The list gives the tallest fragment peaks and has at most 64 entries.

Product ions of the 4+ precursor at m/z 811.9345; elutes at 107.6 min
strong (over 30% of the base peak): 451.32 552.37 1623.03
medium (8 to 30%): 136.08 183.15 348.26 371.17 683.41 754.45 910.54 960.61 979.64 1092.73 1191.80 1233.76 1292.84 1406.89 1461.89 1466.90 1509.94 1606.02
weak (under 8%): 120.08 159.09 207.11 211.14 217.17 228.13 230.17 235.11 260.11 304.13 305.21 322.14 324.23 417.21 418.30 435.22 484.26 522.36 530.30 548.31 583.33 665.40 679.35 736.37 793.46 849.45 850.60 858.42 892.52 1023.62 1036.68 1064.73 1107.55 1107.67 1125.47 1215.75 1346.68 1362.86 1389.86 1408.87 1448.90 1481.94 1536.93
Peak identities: y1 +K(tmtpro) at 451.32 | y2 +T at 552.37 | y3 +M at 683.41 | y4 +A at 754.45 | y6 +VG at 910.54 | y7 +I at 1023.62 | y9 +PI at 1233.76 | b2 +YA at 235.11 | b3 +S at 322.14 | b4 +I at 435.22 | b5 +L at 548.31 | b6 +M at 679.35 | b7 +G at 736.37 | b8 +I at 849.45 | b11 +SNG at 1107.55 | y3-H2O at 665.40 | y5-H2O at 793.46 | y6-H2O at 892.52 | y9-H2O at 1215.75 | b3-H2O at 304.13 | b4-H2O at 417.21 | b5-H2O at 530.30 | b14-H2O at 1346.68 | a2 at 207.11 | internal-VGA at 228.13 | internal-GAM at 260.11 | internal-PII at 324.23 | internal-C(cam)PI at 371.17 | internal-C(cam)PII at 484.26 | imm(Y) at 136.08 | whole tag at 305.21
Putative peptide: YASILMGISNGVGTLSGMVC(cam)PIIVGAMTK(tmtpro) (leaning); YASILMGISNGVGTLSGMVC(cam)PLIVGAMTK(tmtpro) (doubtful)

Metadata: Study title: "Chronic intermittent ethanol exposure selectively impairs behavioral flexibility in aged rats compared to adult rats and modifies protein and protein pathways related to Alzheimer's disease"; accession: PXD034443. The sample was obtained from Rattus norvegicus. Recorded for this sample: material: hippocampus; time: young adult (8 weeks old at start); tmt mix: ethanol gavage and water gavage rats; fraction: 6. The digesting enzyme was trypsin. Mass spectrometer used: Q Exactive HF.